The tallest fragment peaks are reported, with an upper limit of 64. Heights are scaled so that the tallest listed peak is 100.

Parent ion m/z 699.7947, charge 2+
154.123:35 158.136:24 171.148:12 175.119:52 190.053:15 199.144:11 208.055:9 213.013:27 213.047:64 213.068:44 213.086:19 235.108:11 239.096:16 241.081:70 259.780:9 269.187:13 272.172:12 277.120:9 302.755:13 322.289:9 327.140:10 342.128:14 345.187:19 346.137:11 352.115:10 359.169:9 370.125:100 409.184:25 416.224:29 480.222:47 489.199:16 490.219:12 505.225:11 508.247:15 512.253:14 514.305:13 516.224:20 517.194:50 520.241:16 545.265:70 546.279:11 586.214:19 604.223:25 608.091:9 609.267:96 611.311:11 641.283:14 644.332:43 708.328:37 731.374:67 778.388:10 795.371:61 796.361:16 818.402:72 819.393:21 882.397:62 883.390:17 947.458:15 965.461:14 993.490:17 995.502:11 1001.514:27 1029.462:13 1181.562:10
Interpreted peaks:
  175.119 y1 +R
  409.184 y3 +SM[Oxidation]
  480.222 y4 +A
  609.267 y5 +E
  708.328 y6 +V
  795.371 y7 +S
  882.397 y8 +S
  1029.462 y9 +F
  241.081 b2 +[Gln->pyro-Glu]-QE
  370.125 b3 +E
  517.194 b4 +F
  604.223 b5 +S
  345.187 y3-CH4SO
  416.224 y4-CH4SO
  545.265 y5-CH4SO
  644.332 y6-CH4SO
  818.402 y8-CH4SO
  965.461 y9-CH4SO
  352.115 b3-H2O
  586.214 b5-H2O
  213.086 a2
  342.128 a3
  489.199 a4
  235.108 int FS
  277.120 int EF
Peptide call: [Gln->pyro-Glu]-QEEFSSVEASM[Oxidation]R
Confidence: secure, 99%
Lower-ranked matches: n/a
Modified residues: cyclisation to pyroglutamate on the N-terminus and oxidation on M11
Molecular formula: C57H87N15O24S
Intensity explained: 58%
Cleavages seen: 9 of 11
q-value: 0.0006
Source protein: RNA-binding S4 domain-containing protein (CHLRE_12g502950v5, A0A2K3D354)
Location: 187-198
Taxon: Chlamydomonas reinhardtii
Measured neutral mass: 1397.575 Da
Order taken from the database: Q1-E2, S10-M11

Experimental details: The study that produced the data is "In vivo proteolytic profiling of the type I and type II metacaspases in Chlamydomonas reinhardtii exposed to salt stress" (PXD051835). The sample was taken from Chlamydomonas reinhardtii. Experimental condition: material: cells; extract: N-terminal peptides enriched by strong cation exchange; mix: wild type (light label) and metacaspase mutant (heavy label). Protease for the digest: trypsin. The instrument in this experiment was Q Exactive HF; ions were fragmented by HCD.